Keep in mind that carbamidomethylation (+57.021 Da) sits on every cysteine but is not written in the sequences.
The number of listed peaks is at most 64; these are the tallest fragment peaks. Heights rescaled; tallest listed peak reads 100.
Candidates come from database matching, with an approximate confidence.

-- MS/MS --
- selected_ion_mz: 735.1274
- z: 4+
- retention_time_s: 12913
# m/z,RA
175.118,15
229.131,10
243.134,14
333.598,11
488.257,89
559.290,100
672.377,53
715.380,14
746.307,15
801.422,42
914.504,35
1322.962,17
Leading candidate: VGAGAPVYMAAVM(+15.99)EYLAAEILELAGNAAR
Reliability: 55%
Not ruled out: VGAGAPVYM(+15.99)AAVMEYLAAEILELAGNAAR (confidence 35%)
Peak assignments (best match):
175.118,y1
229.131,y2-NH3
243.134,int EI
488.257,y5
559.290,y6
672.377,y7
715.380,b8
801.422,y8
914.504,y9

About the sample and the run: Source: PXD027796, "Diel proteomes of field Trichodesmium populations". Hand-picked colonies rinsed in filtered seawater, collected on 0.2 µm filters and flash frozen; SDS protein extraction, tube-gel trypsin digestion; 4 h C18 nanoLC gradient on a Q Exactive HF, MS1 m/z 380-1280, data-dependent acquisition. Peptides were generated by digestion with trypsin. Spectrometer: Q Exactive HF.